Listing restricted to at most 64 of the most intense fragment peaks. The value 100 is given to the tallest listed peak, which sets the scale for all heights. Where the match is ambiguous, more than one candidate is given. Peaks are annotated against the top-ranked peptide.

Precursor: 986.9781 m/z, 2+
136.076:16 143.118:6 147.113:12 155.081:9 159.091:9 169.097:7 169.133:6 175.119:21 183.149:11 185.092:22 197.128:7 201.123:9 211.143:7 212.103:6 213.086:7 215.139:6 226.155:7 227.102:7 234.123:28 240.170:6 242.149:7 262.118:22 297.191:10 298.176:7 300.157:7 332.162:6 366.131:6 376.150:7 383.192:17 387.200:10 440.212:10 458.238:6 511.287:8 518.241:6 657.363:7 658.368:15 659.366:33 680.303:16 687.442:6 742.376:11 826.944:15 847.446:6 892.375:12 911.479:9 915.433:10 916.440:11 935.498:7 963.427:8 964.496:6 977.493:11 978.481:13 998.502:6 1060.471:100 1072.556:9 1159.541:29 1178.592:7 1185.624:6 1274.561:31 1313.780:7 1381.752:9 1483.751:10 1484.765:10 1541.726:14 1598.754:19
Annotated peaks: y1 (175.12); y6 (680.30); y8 (892.38); y9 (963.43); y10 (1060.47); y11 (1159.54); y12 (1274.56); y15 (1541.73); y16 (1598.75); b2 (262.12); a2 (234.12); GPG internal (212.10); PGID internal (383.19)
Best match: [Carbamidomethyl]-GFIGPGIDVPAPDMSTGER (likely)
Precursor neutral mass: 1971.942 Da

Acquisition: Taxonomy: Mus musculus. Experimental condition: genotype: wild type. The peptides come from proteins digested with trypsin. These are HCD spectra acquired on Q Exactive Plus.